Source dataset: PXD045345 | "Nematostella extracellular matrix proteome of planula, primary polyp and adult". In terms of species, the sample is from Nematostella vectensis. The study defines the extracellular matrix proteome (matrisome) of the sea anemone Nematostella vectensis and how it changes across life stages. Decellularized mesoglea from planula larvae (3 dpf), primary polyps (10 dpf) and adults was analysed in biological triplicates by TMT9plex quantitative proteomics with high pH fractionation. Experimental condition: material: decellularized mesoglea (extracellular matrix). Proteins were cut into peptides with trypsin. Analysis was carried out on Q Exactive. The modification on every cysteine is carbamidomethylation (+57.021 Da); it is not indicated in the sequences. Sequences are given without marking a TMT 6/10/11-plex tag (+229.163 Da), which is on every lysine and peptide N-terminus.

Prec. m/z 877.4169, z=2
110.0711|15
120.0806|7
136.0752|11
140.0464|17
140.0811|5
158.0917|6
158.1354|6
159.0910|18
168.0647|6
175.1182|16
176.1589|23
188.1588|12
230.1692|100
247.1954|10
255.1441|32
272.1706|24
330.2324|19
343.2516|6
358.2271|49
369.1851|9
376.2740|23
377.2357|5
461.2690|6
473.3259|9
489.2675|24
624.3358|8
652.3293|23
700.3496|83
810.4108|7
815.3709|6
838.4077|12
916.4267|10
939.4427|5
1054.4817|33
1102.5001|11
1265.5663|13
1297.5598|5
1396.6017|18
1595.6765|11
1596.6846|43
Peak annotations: 175.1182 y1, 272.1706 y2, 700.3496 y6, 815.3709 y7, 916.4267 y8, 1102.5001 y9, 1265.5663 y10, 1396.6017 y11, 358.2271 b1, 489.2675 b2, 652.3293 b3, 838.4077 b4, 1054.4817 b6, 158.0917 y1-NH3, 255.1441 y2-NH3, 369.1851 y3-NH3, 330.2324 a1, 461.2690 a2, 624.3358 a3, 810.4108 a4, 136.0752 immonium Y, 159.0910 immonium W, 230.1692 whole tag
Match: QMYWTDWGANPR
Confidence: 0.99
PTMs: only the fixed ones
Formula: C77[13C]4H113N20[15N]O21S
Monoisotopic mass: 1752.8245 Da
Precursor error: -3.0 ppm
Matched intensity: 72%
Bond coverage: 8 of 11
Protein: Uncharacterized protein (NEMVEDRAFT_v1g2028, A7SZ34)
Protein positions: 161-172